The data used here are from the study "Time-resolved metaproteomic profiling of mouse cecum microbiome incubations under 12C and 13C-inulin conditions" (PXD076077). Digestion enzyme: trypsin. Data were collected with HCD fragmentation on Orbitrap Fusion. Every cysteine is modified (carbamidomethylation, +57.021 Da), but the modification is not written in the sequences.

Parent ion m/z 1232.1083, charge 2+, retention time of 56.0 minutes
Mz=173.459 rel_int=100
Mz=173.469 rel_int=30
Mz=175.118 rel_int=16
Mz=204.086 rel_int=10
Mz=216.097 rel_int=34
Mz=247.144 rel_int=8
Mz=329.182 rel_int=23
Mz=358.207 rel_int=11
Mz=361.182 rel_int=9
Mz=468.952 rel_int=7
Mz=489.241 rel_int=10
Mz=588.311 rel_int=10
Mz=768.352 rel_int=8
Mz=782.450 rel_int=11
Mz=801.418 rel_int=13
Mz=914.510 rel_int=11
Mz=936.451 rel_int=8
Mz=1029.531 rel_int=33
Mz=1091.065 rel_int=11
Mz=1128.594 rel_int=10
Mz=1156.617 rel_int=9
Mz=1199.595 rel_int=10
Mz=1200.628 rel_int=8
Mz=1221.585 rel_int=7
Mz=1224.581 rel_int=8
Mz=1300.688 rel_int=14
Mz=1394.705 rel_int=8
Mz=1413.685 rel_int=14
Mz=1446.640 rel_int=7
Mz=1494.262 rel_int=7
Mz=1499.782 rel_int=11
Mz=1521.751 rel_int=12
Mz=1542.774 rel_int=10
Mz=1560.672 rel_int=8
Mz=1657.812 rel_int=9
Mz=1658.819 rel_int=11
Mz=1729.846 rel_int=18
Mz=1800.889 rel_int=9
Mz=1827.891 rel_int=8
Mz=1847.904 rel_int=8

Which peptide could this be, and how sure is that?
SQIFSTAADNQTAVDINVVQGER (confident, 99%)

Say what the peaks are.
{"175.118": "y1", "216.097": "b2", "329.182": "b3", "361.182": "y3", "489.241": "y4", "588.311": "y5", "801.418": "y7", "914.510": "y8", "1029.531": "y9", "1128.594": "y10", "1300.688": "y12", "1542.774": "y14", "1657.812": "y15", "1658.819": "y15 13C"}

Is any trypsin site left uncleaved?
None present.